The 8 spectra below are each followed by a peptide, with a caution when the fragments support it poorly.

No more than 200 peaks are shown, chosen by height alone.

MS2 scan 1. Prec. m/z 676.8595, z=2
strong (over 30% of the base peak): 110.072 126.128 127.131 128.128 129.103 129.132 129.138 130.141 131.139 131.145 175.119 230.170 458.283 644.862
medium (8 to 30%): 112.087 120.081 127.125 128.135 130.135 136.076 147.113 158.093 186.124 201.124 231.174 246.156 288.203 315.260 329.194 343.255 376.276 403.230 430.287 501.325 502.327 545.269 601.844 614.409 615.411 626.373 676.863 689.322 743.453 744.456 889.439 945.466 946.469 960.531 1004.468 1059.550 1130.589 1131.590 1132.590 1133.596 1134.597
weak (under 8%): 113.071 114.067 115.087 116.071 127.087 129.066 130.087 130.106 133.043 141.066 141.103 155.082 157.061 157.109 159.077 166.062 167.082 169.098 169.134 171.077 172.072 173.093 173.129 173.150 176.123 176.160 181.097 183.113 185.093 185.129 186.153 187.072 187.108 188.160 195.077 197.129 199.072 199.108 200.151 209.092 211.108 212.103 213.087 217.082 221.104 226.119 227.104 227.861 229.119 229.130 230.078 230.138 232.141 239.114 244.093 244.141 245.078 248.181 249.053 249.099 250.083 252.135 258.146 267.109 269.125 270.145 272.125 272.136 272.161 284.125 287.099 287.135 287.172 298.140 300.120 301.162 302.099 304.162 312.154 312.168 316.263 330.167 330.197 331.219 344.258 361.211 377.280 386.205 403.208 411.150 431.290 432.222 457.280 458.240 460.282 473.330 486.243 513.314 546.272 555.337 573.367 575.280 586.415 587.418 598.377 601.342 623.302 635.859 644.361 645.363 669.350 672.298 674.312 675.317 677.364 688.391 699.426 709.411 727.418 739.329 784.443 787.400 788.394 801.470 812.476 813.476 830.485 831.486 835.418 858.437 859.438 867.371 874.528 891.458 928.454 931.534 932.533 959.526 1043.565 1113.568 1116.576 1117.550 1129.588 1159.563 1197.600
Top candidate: [+229.1629]-ISAIESEM[+15.9949]AR with an M+1 precursor, probability 0.99
Mods: a TMT 6/10/11-plex tag on the N-terminus and oxidation on M8; Species: Drosophila melanogaster
Interpreted peaks: 175.12 y1, 246.16 y2, 343.26 b1, 430.29 b2, 501.33 b3, 614.41 b4, 743.45 b5, 830.49 b6, 959.53 b7, 157.11 y1-H2O, 158.09 y1-NH3, 229.13 y2-NH3, 329.19 y3-CH4SO, 458.24 y4-CH4SO, 545.27 y5-CH4SO, 674.31 y6-CH4SO, 787.40 y7-CH4SO, 858.44 y8-CH4SO, 945.47 y9-CH4SO, 812.48 b6-H2O, 315.26 a1, 473.33 a3, 586.42 a4, 931.53 a7, 644.36 parent-CH4SO++, 112.09 immonium R-NH3, 230.17 intact tag, 126.13 tag reporter, 127.13 tag reporter, 127.13 tag reporter, 128.13 tag reporter, 128.14 tag reporter, 129.13 tag reporter, 129.14 tag reporter, 130.14 tag reporter, 130.14 tag reporter, 131.14 tag reporter, 131.15 tag reporter, 176.12 y1 iso1, 231.17 intact tag iso1, 316.26 a1 iso1, 330.20 y3-CH4SO iso1, 344.26 b1 iso1, 431.29 b2 iso1, 502.33 b3 iso1, 546.27 y5-CH4SO iso1, 587.42 a4 iso1, 615.41 b4 iso1, 644.86 parent-CH4SO++ iso1, 645.36 parent-CH4SO++ iso2, 675.32 y6-CH4SO iso1, 744.46 b5 iso1, 813.48 b6-H2O iso1, 831.49 b6 iso1, 859.44 y8-CH4SO iso1, 932.53 a7 iso1, 946.47 y9-CH4SO iso1, 960.53 b7 iso1

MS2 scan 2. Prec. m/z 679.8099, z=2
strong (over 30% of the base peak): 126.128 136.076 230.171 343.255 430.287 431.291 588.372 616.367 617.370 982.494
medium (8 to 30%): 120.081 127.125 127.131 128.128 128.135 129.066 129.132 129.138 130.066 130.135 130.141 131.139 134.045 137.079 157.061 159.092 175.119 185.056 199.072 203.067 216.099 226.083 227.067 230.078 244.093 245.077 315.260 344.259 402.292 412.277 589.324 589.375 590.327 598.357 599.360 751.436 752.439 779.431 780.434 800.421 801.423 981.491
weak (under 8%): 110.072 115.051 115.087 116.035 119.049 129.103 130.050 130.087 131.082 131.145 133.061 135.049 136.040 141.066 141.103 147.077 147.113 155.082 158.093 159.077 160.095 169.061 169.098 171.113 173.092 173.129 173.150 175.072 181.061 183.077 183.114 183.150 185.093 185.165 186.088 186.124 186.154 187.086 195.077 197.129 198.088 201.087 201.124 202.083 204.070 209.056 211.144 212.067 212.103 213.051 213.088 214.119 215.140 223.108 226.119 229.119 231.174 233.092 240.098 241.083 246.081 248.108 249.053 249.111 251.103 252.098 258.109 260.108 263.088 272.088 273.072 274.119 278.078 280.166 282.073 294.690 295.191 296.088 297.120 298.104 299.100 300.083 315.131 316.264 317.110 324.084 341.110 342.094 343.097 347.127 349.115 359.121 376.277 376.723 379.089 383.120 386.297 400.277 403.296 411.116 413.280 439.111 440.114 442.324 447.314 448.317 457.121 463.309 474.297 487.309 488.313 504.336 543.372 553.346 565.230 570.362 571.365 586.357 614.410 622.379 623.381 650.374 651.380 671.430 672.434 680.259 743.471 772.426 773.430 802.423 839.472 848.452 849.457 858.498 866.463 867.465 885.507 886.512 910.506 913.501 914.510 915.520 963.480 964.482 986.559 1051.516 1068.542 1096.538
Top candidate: [+229.1629]-LSWYSDNED with an M+1 precursor, probability 0.99
Mods: a TMT 6/10/11-plex tag on the N-terminus; Species: Drosophila melanogaster
Interpreted peaks: 134.05 y1, 263.09 y2, 343.26 b1, 430.29 b2, 616.37 b3, 779.43 b4, 866.46 b5, 981.49 b6, 116.04 y1-H2O, 245.08 y2-H2O, 359.12 y3-H2O, 412.28 b2-H2O, 598.36 b3-H2O, 848.45 b5-H2O, 963.48 b6-H2O, 315.26 a1, 402.29 a2, 588.37 a3, 751.44 a4, 175.07 SD-CO internal, 185.06 SD-H2O internal, 202.08 DN-CO internal, 203.07 SD internal, 216.10 NE-CO internal, 223.11 YS-CO internal, 226.08 NE-H2O internal, 230.08 DN internal, 233.09 YS-H2O internal, 244.09 NE internal, 251.10 YS internal, 274.12 SW internal, 299.10 SDN-H2O internal, 317.11 SDN internal, 136.08 immonium Y, 159.09 immonium W, 230.17 intact tag, 126.13 tag reporter, 127.13 tag reporter, 127.13 tag reporter, 128.13 tag reporter, 128.14 tag reporter, 129.13 tag reporter, 129.14 tag reporter, 130.14 tag reporter, 130.14 tag reporter, 131.14 tag reporter, 131.15 tag reporter, 135.05 y1 iso1, 137.08 immonium Y iso1, 160.10 immonium W iso1, 204.07 SD internal iso1, 231.17 intact tag iso1, 246.08 y2-H2O iso1, 316.26 a1 iso1, 344.26 b1 iso1, 403.30 a2 iso1, 413.28 b2-H2O iso1, 431.29 b2 iso1, 589.38 a3 iso1, 599.36 b3-H2O iso1, 617.37 b3 iso1, 752.44 a4 iso1, 780.43 b4 iso1, 849.46 b5-H2O iso1, 867.47 b5 iso1, 964.48 b6-H2O iso1, 982.49 b6 iso1

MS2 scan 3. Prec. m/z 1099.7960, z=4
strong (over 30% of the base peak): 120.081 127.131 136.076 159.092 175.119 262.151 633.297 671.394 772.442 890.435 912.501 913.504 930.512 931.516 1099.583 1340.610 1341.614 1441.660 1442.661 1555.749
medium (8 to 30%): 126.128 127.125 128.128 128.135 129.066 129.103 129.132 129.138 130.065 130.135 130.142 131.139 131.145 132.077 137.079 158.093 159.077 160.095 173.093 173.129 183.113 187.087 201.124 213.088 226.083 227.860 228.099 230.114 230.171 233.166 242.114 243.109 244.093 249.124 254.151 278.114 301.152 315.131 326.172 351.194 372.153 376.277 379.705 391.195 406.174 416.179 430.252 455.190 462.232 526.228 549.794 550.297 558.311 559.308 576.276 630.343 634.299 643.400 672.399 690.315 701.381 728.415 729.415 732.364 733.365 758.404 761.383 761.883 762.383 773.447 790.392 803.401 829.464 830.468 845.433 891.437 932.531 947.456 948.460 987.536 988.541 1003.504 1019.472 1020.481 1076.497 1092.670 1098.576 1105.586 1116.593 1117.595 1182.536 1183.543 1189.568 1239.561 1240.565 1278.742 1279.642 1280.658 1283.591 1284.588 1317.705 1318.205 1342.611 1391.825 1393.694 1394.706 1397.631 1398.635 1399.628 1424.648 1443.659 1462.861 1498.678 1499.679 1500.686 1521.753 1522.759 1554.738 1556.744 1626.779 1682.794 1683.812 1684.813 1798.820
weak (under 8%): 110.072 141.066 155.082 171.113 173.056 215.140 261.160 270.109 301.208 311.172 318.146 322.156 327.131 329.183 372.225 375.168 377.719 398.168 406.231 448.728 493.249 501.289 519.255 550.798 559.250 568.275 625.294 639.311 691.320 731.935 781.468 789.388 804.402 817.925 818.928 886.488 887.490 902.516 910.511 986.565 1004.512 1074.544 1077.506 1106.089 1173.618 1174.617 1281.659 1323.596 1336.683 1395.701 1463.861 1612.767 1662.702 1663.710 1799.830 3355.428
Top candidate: [+229.1629]-SGAGGAAGSSAADAGDDDVPDLVENFEEVAIADTK[+229.1629]EEK[+229.1629] with an M+1 precursor, probability 0.90
Mods: a TMT 6/10/11-plex tag on the N-terminus, a TMT 6/10/11-plex tag on K35 and a TMT 6/10/11-plex tag on K38; Species: Drosophila melanogaster
Interpreted peaks: 376.28 y1, 1092.67 y5, 1278.74 y7, 1391.83 y8, 1462.86 y9, 731.94 y9++, 781.47 y10++, 910.51 y12++, 1105.59 y15++, 1317.71 y19++, 630.34 b6, 701.38 b7, 758.40 b8, 845.43 b9, 1003.50 b11, 1074.54 b12, 1189.57 b13, 1662.70 b18, 120.08 immonium F, 230.17 intact tag, 126.13 tag reporter, 127.13 tag reporter, 127.13 tag reporter, 128.13 tag reporter, 128.14 tag reporter, 129.13 tag reporter, 129.14 tag reporter, 130.14 tag reporter, 130.14 tag reporter, 131.14 tag reporter, 131.15 tag reporter, 1004.51 b11 iso1, 1106.09 y15++ iso1, 1318.21 y19++ iso1, 1463.86 y9 iso1, 1663.71 b18 iso1

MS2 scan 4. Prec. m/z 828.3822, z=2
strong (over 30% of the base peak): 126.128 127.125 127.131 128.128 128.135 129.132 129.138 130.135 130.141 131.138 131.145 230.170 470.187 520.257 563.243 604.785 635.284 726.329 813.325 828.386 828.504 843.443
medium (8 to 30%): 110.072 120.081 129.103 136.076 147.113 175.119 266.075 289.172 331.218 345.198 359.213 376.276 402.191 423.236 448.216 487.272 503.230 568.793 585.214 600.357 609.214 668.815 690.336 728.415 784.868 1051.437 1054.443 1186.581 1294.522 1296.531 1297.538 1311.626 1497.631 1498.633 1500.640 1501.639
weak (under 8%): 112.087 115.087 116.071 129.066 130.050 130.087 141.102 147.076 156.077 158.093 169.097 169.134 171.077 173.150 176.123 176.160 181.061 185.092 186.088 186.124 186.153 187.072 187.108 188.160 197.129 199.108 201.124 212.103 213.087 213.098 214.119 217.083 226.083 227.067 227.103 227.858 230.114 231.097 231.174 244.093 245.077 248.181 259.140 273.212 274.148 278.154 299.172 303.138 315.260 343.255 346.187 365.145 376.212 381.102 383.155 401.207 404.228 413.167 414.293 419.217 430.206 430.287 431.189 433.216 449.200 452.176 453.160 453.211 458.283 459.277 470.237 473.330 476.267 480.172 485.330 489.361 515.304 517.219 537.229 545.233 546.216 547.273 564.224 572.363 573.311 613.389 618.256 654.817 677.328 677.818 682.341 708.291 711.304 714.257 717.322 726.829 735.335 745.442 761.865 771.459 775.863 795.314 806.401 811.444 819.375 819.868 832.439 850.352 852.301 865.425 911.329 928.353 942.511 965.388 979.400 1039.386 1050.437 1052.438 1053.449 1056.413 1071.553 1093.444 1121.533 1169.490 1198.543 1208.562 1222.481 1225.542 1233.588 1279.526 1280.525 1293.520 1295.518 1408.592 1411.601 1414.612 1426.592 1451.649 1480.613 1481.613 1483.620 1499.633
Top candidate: [+229.1629]-EQIQDVEDQDVS plus a sodium ion in place of a proton (+21.982 Da), site not determined, probability 0.90
Interpreted peaks: 470.19 y4, 585.21 y5, 714.26 y6, 813.33 y7, 928.35 y8, 1056.41 y9, 1169.49 y10, 359.21 b1, 487.27 b2, 600.36 b3, 728.42 b4, 843.44 b5, 942.51 b6, 1071.55 b7, 1186.58 b8, 1451.65 b10, 187.11 y2-H2O, 452.18 y4-H2O, 453.16 y4-NH3, 795.31 y7-H2O, 911.33 y8-NH3, 1039.39 y9-NH3, 1280.53 y11-NH3, 331.22 a1, 459.28 a2, 572.36 a3, 819.38 parent-H2O++, 828.39 parent++, 365.15 QD[+21.9819]V internal, 381.10 DQD[+21.9819] internal, 480.17 DQD[+21.9819]V internal, 230.17 intact tag, 126.13 tag reporter, 127.13 tag reporter, 127.13 tag reporter, 128.13 tag reporter, 128.14 tag reporter, 129.13 tag reporter, 129.14 tag reporter, 130.14 tag reporter, 130.14 tag reporter, 131.14 tag reporter, 131.15 tag reporter, 231.17 intact tag iso1

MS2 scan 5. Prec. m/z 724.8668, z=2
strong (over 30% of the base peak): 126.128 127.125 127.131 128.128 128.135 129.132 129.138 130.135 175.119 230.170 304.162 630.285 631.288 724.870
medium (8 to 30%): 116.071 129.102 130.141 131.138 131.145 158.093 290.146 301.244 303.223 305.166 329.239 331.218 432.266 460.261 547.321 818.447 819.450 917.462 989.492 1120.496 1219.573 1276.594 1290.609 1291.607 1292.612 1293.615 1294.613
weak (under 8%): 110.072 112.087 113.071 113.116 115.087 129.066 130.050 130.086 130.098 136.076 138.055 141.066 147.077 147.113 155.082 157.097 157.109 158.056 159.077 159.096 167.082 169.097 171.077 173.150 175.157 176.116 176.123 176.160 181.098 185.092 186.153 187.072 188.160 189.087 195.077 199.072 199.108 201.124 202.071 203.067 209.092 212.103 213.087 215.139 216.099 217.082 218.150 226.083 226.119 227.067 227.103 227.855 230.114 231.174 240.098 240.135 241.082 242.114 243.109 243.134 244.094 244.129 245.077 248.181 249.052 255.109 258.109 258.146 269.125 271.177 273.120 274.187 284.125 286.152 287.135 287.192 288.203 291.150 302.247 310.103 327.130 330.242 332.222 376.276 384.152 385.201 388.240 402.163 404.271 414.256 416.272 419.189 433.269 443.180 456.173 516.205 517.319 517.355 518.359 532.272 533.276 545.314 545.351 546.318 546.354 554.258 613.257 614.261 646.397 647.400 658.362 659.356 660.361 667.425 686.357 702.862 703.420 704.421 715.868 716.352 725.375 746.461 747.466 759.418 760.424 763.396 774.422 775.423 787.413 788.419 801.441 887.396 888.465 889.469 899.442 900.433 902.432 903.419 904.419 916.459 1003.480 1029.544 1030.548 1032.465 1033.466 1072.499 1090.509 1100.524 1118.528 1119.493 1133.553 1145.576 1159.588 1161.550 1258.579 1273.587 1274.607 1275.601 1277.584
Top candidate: [+229.1629]-VSENQEIEDR with an M+1 precursor, probability 0.99
Mods: a TMT 6/10/11-plex tag on the N-terminus; Species: Drosophila melanogaster
Interpreted peaks: 175.12 y1, 290.15 y2, 419.19 y3, 532.27 y4, 903.42 y7, 1032.47 y8, 1119.49 y9, 329.24 b1, 416.27 b2, 545.31 b3, 659.36 b4, 787.41 b5, 916.46 b6, 1029.54 b7, 157.11 y1-H2O, 158.09 y1-NH3, 273.12 y2-NH3, 402.16 y3-NH3, 301.24 a1, 517.32 a3, 759.42 a5, 888.47 a6, 112.09 immonium R-NH3, 230.17 intact tag, 126.13 tag reporter, 127.13 tag reporter, 127.13 tag reporter, 128.13 tag reporter, 128.14 tag reporter, 129.13 tag reporter, 129.14 tag reporter, 130.14 tag reporter, 130.14 tag reporter, 131.14 tag reporter, 131.15 tag reporter, 159.10 y1-NH3 iso1, 176.12 y1 iso1, 231.17 intact tag iso1, 291.15 y2 iso1, 302.25 a1 iso1, 330.24 b1 iso1, 533.28 y4 iso1, 546.32 b3 iso1, 660.36 b4 iso1, 760.42 a5 iso1, 788.42 b5 iso1, 889.47 a6 iso1, 904.42 y7 iso1, 917.46 b6 iso1, 1030.55 b7 iso1, 1033.47 y8 iso1, 1120.50 y9 iso1

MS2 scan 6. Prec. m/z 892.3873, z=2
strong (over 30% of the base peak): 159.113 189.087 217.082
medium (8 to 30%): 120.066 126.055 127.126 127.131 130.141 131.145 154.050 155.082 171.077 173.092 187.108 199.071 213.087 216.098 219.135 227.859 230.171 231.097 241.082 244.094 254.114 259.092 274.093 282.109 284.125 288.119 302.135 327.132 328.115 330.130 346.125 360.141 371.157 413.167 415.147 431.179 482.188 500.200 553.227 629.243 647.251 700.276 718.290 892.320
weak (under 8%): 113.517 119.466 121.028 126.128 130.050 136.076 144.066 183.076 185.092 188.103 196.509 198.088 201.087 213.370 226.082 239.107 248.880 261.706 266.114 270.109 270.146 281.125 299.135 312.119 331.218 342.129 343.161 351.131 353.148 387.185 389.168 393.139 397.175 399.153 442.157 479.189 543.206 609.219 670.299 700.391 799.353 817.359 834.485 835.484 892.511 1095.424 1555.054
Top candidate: SEATEEAVSEENTTSVT, probability 0.99
Mods: none
Interpreted peaks: 120.07 y1, 219.14 y2, 217.08 b2, 288.12 b3, 389.17 b4, 647.25 b6, 718.29 b7, 817.36 b8, 199.07 b2-H2O, 270.11 b3-H2O, 371.16 b4-H2O, 500.20 b5-H2O, 629.24 b6-H2O, 700.28 b7-H2O, 799.35 b8-H2O, 189.09 a2, 284.13 EAT-H2O internal, 302.14 EAT internal, 312.12 EEA-H2O internal, 328.12 SEE-H2O internal, 330.13 EEA internal, 342.13 TEE-H2O internal, 346.13 SEE internal, 360.14 TEE internal, 431.18 EATE internal, 126.13 tag reporter, 127.13 tag reporter, 127.13 tag reporter, 130.14 tag reporter, 131.15 tag reporter

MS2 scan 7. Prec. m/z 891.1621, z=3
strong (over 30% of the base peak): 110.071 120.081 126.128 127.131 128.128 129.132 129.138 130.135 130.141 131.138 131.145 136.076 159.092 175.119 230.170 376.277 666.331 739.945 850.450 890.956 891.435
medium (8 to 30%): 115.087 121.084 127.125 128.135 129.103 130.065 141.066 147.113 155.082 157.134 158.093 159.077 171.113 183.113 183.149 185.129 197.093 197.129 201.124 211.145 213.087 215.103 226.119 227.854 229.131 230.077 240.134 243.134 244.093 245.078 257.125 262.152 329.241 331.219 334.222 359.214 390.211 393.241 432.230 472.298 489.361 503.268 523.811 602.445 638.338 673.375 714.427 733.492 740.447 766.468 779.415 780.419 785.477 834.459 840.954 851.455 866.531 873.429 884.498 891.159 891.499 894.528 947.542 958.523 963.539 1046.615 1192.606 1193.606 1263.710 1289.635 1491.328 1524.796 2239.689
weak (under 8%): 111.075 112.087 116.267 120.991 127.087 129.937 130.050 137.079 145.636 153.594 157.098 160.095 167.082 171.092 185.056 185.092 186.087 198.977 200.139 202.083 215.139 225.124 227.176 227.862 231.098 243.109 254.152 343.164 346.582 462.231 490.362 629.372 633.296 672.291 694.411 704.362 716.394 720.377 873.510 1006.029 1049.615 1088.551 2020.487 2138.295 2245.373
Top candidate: [+229.1629]-SDAYIAINDPLLAIADLRQVNR with an M+1 precursor, probability 0.90
Mods: a TMT 6/10/11-plex tag on the N-terminus; Species: Drosophila melanogaster
Interpreted peaks: 175.12 y1, 785.48 y6, 393.24 y6++, 739.95 y13++, 432.23 b2, 503.27 b3, 666.33 b4, 779.42 b5, 850.45 b6, 963.54 b7, 1192.61 b9, 158.09 y1-NH3, 638.34 a4, 343.16 IND internal, 112.09 immonium R-NH3, 136.08 immonium Y, 230.17 intact tag, 126.13 tag reporter, 127.13 tag reporter, 127.13 tag reporter, 128.13 tag reporter, 128.14 tag reporter, 129.13 tag reporter, 129.14 tag reporter, 130.14 tag reporter, 130.14 tag reporter, 131.14 tag reporter, 131.15 tag reporter, 137.08 immonium Y iso1, 740.45 y13++ iso1, 780.42 b5 iso1, 851.46 b6 iso1, 1193.61 b9 iso1

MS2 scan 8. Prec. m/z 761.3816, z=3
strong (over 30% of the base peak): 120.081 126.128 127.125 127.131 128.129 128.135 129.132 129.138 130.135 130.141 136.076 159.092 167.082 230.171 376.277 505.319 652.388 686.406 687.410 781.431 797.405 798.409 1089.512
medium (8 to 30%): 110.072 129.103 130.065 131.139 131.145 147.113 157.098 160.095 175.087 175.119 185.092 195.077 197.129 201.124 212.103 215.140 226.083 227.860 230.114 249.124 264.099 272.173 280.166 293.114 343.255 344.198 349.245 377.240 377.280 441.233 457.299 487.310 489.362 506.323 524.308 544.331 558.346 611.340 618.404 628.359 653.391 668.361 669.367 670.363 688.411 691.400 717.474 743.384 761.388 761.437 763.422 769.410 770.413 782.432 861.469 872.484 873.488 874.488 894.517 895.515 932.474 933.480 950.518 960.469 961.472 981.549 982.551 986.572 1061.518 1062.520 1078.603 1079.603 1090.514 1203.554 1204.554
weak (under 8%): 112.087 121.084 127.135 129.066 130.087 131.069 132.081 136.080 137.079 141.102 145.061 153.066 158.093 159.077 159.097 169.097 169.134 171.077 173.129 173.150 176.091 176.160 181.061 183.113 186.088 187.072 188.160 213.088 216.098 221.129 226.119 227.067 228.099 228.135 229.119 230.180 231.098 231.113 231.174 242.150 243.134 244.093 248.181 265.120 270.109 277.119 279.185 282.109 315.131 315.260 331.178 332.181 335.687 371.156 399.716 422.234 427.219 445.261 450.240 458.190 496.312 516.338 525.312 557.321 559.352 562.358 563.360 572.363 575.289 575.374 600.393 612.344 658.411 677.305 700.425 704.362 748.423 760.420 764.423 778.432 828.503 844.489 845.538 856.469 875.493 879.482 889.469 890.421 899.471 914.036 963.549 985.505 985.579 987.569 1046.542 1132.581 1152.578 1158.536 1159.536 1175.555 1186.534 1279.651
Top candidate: [+229.1629]-FFSGEYEN[+0.9840]PSLEFEK[+229.1629], probability 0.65; alternatively [+229.1629]-FFSGEYENPSLEFEK[+229.1629] with an M+1 precursor, probability 0.20
Species: Drosophila melanogaster
Interpreted peaks, taking the likeliest candidate: 376.28 y1, 505.32 y2, 652.39 y3, 781.43 y4, 894.52 y5, 981.55 y6, 1078.60 y7, 377.24 b1, 524.31 b2, 611.34 b3, 668.36 b4, 797.41 b5, 960.47 b6, 1089.51 b7, 487.31 y2-H2O, 763.42 y4-H2O, 1186.53 b8-H2O, 349.25 a1, 496.31 a2, 769.41 a5, 932.47 a6, 1061.52 a7, 145.06 SG internal, 157.10 PS-CO internal, 159.08 GE-CO internal, 167.08 PS-H2O internal, 173.13 SL-CO internal, 183.11 SL-H2O internal, 185.09 PS internal, 187.07 GE internal, 201.12 SL internal, 213.09 N[+0.9840]P internal, 215.14 LE-CO internal, 243.13 LE internal, 249.12 EF-CO internal, 265.12 EY-CO internal, 277.12 EF internal, 293.11 EY internal, 427.22 PSLE internal, 120.08 immonium F, 136.08 immonium Y, 230.17 intact tag, 126.13 tag reporter, 127.13 tag reporter, 127.13 tag reporter, 127.14 tag reporter, 128.13 tag reporter, 128.14 tag reporter, 129.13 tag reporter, 129.14 tag reporter, 130.14 tag reporter, 130.14 tag reporter, 131.14 tag reporter, 131.15 tag reporter, 121.08 immonium F iso1, 137.08 immonium Y iso1, 377.28 y1 iso1, 506.32 y2 iso1, 525.31 b2 iso1, 612.34 b3 iso1, 653.39 y3 iso1, 669.37 b4 iso1, 764.42 y4-H2O iso1, 770.41 a5 iso1, 782.43 y4 iso1, 798.41 b5 iso1, 895.52 y5 iso1, 933.48 a6 iso1, 961.47 b6 iso1, 982.55 y6 iso1, 1062.52 a7 iso1, 1079.60 y7 iso1, 1090.51 b7 iso1

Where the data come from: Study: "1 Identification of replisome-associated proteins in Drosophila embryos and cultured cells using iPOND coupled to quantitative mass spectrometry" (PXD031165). The sample originates from Drosophila melanogaster. Recorded for this sample: extract: iPOND streptavidin pull-down of EdU-labelled nascent chromatin; multiplexed conditions: EdU pulse and thymidine chase replicates. Proteins were subjected to digestion with trypsin. Fragmentation was carried out by HCD.